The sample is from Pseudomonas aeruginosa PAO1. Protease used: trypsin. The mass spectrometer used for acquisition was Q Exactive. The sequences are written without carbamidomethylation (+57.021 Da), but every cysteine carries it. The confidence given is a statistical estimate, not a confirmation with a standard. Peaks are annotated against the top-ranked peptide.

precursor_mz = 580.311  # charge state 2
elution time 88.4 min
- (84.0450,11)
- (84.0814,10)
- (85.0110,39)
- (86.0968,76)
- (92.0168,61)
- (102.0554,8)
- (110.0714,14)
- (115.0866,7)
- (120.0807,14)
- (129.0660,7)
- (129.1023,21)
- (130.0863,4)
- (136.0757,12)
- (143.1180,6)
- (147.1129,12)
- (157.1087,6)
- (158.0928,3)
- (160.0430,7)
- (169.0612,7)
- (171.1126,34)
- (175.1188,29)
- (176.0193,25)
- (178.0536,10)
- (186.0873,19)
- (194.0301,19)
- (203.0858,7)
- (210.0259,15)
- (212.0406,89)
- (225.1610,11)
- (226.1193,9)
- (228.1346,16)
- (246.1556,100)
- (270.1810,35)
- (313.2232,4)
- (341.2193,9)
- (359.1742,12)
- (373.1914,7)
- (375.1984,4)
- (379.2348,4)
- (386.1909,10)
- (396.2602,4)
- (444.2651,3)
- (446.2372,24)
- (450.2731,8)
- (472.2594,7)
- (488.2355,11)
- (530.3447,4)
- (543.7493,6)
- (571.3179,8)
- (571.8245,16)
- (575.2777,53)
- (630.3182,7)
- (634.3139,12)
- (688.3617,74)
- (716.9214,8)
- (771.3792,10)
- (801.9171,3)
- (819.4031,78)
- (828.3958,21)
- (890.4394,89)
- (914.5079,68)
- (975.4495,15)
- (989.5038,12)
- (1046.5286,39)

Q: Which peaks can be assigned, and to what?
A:
* 175.1188 = y1
* 375.1984 = y3
* 446.2372 = y4
* 575.2777 = y5
* 688.3617 = y6
* 819.4031 = y7
* 890.4394 = y8
* 989.5038 = y9
* 1046.5286 = y10
* 171.1126 = b2
* 270.1810 = b3
* 341.2193 = b4
* 472.2594 = b5
* 157.1087 = y1-H2O
* 158.0928 = y1-NH3
* 143.1180 = a2
* 313.2232 = a4
* 444.2651 = a5
* 203.0858 = internal-AM
* 228.1346 = internal-GVA
* 359.1742 = internal-GVAM
* 84.0450 = Imm-E-H2O
* 86.0968 = Imm-L/I
* 102.0554 = Imm-E

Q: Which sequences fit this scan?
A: IGVAMIEAAER - 99%